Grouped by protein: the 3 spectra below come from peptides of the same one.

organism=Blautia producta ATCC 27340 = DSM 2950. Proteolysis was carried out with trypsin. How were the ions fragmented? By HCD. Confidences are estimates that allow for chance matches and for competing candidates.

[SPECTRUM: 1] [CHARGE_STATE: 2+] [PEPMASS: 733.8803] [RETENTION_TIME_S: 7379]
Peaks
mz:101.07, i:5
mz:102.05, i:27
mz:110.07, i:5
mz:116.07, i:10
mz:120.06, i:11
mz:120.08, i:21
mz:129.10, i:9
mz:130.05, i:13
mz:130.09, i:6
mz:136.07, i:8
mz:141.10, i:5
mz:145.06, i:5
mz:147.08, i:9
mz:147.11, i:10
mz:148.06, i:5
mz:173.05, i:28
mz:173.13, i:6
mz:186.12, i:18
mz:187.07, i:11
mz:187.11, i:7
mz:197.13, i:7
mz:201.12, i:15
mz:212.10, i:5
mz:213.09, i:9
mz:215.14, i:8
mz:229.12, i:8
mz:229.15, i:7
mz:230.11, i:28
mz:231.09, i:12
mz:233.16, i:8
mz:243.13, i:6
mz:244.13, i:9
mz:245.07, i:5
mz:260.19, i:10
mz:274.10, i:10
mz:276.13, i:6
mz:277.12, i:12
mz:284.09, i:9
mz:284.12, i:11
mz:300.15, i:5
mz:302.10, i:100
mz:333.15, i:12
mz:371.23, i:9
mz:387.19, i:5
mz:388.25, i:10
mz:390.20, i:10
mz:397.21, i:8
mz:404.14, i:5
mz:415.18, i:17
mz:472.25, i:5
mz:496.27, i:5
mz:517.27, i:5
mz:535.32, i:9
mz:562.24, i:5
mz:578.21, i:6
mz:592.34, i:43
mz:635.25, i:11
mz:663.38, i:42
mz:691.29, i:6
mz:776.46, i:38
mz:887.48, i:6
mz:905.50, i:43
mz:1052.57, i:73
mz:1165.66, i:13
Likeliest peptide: DGEIFELAGFQIK [99%]
Interpreted peaks: [(147.11, "y1"), (260.19, "y2"), (388.25, "y3"), (535.32, "y4"), (592.34, "y5"), (663.38, "y6"), (776.46, "y7"), (905.50, "y8"), (1052.57, "y9"), (1165.66, "y10"), (173.05, "b2"), (302.10, "b3"), (415.18, "b4"), (562.24, "b5"), (691.29, "b6"), (129.10, "y1-18"), (130.09, "y1-17"), (371.23, "y3-17"), (887.48, "y8-18"), (284.09, "b3-18"), (145.06, "a2"), (274.10, "a3"), (387.19, "a4"), (187.07, "internal GE"), (215.14, "internal EI-28"), (243.13, "internal EI"), (276.13, "internal FQ"), (277.12, "internal FE"), (300.15, "internal GEI"), (333.15, "internal GFQ"), (390.20, "internal EIF"), (101.07, "Imm-Q"), (102.05, "Imm-E"), (120.08, "Imm-F")]

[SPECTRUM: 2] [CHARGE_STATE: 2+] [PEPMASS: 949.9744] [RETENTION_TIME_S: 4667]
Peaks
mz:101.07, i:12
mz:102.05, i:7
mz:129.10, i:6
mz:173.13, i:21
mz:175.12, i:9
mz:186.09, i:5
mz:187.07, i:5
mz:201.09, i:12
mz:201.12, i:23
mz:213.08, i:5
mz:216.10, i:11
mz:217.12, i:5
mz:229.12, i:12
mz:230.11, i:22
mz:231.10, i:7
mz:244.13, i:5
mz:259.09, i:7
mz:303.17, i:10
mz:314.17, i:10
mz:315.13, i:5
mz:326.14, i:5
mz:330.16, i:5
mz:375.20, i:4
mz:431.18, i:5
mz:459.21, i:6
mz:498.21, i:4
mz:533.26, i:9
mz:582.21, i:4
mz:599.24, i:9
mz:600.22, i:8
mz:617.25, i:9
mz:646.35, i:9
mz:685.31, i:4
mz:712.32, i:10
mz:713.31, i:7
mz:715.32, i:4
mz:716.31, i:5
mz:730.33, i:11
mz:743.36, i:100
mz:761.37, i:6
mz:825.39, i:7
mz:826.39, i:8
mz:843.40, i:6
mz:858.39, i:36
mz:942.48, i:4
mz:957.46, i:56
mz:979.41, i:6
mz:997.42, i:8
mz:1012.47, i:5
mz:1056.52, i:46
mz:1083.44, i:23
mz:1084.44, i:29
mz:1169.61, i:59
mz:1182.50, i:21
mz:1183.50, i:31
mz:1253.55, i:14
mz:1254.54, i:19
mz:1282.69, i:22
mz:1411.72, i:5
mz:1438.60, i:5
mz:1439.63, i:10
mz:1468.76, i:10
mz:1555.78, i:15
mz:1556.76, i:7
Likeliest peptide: NTQSGEILVVDPAAEAER [99%]
Interpreted peaks: [(175.12, "y1"), (375.20, "y3"), (743.36, "y7"), (858.39, "y8"), (957.46, "y9"), (1056.52, "y10"), (1169.61, "y11"), (1282.69, "y12"), (1411.72, "y13"), (1468.76, "y14"), (1555.78, "y15"), (216.10, "b2"), (431.18, "b4"), (617.25, "b6"), (730.33, "b7"), (942.48, "b9"), (326.14, "b3-18"), (599.24, "b6-18"), (600.22, "b6-17"), (712.32, "b7-18"), (713.31, "b7-17"), (826.39, "b8-17"), (187.07, "internal GE"), (201.09, "internal AE"), (213.08, "internal DP"), (230.11, "internal TQ"), (314.17, "internal VVD"), (101.07, "Imm-Q"), (102.05, "Imm-E")]

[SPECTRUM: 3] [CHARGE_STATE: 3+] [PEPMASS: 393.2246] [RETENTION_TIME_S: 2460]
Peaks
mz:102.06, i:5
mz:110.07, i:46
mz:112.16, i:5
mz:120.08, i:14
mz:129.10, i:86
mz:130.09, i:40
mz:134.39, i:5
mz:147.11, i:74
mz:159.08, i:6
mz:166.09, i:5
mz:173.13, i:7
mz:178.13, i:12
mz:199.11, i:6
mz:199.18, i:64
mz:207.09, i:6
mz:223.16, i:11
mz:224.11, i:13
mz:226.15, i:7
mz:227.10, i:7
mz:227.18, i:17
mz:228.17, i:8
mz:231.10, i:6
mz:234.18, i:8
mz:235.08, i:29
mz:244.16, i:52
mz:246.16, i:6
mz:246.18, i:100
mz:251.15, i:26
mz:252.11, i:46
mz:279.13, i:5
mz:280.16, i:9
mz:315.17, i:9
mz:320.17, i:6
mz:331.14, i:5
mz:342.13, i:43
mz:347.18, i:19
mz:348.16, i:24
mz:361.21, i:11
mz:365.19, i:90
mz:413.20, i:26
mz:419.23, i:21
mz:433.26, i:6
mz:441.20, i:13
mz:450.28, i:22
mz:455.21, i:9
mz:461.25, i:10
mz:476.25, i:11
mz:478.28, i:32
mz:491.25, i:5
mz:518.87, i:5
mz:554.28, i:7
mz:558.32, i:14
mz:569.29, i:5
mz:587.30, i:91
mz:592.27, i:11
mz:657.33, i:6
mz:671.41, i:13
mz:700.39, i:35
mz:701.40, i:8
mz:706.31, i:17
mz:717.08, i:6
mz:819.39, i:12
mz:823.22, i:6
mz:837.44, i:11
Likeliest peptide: IINHLPEDVK [99%]
Interpreted peaks: [(147.11, "y1"), (246.18, "y2"), (361.21, "y3"), (587.30, "y5"), (700.39, "y6"), (837.44, "y7"), (419.23, "y7^2"), (476.25, "y8^2"), (227.18, "b2"), (478.28, "b4"), (129.10, "y1-18"), (130.09, "y1-17"), (228.17, "y2-18"), (569.29, "y5-18"), (461.25, "b4-17"), (199.18, "a2"), (450.28, "a4"), (199.11, "internal PE-28"), (223.16, "internal HL-28"), (224.11, "internal NH-28"), (227.10, "internal PE"), (251.15, "internal HL"), (252.11, "internal NH"), (342.13, "internal PED"), (365.19, "internal INH"), (441.20, "internal PEDV"), (455.21, "internal LPED"), (102.06, "Imm-E"), (110.07, "Imm-H")]

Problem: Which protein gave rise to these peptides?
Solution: MBL fold metallo-hydrolase (GXM18_06385, A0ABX6J4W5).

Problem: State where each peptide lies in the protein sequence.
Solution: NTQSGEILVVDPAAEAER (23-40), DGEIFELAGFQIK (115-127), IINHLPEDVK (180-189).

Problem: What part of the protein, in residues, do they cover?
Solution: 41 of 210 residues, which is 20%.